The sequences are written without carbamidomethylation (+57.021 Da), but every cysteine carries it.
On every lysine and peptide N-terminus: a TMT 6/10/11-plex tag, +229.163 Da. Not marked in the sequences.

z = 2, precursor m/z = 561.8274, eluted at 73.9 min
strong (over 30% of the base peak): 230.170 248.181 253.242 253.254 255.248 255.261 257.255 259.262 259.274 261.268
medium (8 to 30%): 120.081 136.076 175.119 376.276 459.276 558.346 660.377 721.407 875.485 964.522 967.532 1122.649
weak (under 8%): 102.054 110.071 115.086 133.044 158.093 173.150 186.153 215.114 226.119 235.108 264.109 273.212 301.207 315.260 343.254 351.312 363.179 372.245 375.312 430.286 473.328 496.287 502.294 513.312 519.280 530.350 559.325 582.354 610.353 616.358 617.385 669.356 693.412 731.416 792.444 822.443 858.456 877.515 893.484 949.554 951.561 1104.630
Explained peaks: 175.119 y(1); 822.443 y(8); 301.207 b(1); 372.245 b(2); 459.276 b(3); 558.346 b(4); 721.407 b(5); 792.444 b(6); 158.093 y(1)-NH3; 215.114 y(2)-NH3; 273.212 a(1); 530.350 a(4); 693.412 a(5); 1122.649 precursor; 136.076 immonium Y; 230.170 whole tag
First choice: AASVYAVGR (prob. 0.90)
PTMs: only the fixed ones | Calculated monoisotopic mass: 1121.6396 Da | Share of listed intensity explained: 18% | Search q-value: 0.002 | Species: Mytilus galloprovincialis | Measured neutral mass: 1121.640 Da

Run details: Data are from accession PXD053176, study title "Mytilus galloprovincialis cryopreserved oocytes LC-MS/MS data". Source organism: Mytilus galloprovincialis. The sample: material: oocytes; multiplexed conditions: seawater control, DMSO 1.5 M, ethylene glycol 1.5 M, each cryoprotectant with flash freezing or monitored slow freezing; fraction: 4. Digestion of the proteins employed trypsin. The instrument was LTQ Orbitrap Elite.